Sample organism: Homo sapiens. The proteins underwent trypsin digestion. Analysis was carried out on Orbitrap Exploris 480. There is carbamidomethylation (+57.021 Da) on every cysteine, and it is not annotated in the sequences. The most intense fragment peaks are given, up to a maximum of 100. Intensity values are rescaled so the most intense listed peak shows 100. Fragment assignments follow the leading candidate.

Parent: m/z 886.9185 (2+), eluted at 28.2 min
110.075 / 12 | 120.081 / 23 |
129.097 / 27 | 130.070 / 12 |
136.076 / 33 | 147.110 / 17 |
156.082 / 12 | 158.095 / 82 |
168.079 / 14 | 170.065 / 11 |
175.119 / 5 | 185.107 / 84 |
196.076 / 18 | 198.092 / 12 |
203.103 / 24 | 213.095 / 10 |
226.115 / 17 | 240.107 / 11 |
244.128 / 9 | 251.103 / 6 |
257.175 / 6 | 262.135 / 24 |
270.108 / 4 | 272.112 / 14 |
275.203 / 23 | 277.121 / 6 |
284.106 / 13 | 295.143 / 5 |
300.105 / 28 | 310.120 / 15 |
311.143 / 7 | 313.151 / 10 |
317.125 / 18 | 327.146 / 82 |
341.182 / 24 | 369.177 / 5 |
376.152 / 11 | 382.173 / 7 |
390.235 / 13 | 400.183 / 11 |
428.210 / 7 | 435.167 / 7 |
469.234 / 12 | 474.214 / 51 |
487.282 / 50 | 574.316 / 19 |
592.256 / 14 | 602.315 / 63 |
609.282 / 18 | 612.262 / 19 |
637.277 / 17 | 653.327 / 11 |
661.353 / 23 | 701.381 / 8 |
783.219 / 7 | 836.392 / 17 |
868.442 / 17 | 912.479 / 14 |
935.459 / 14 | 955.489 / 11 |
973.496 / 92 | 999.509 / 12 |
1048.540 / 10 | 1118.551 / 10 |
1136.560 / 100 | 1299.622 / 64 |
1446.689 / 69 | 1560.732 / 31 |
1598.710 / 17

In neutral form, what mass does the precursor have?
The value is 1771.822 Da, the product of (m/z − 1.00728) and 2.

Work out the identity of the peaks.
imm F at 120.081 | imm Y at 136.076 | a1 at 185.107 | DK internal at 244.128 | YS internal at 251.103 | SPQ-H2O internal at 295.143 | b2-NH3 at 310.120 | SPQ internal at 313.151 | b2 at 327.146 | PDK internal at 341.182 | y3 at 390.235 | SPQS internal at 400.183 | b3 at 474.214 | y5 at 574.316 | a4 at 609.282 | PQSSPD internal at 612.262 | b4 at 637.277 | y6 at 661.353 | y9-H2O at 955.489 | y9 at 973.496 | y10-H2O at 1118.551 | y10 at 1136.560 | y11 at 1299.622 | y12 at 1446.689 | y13 at 1560.732

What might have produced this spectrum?
[+26.0157]-WNFYYSPQSSPDKK, good

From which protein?
Apolipoprotein B-100 (APOB, P04114), residues 4022 to 4035.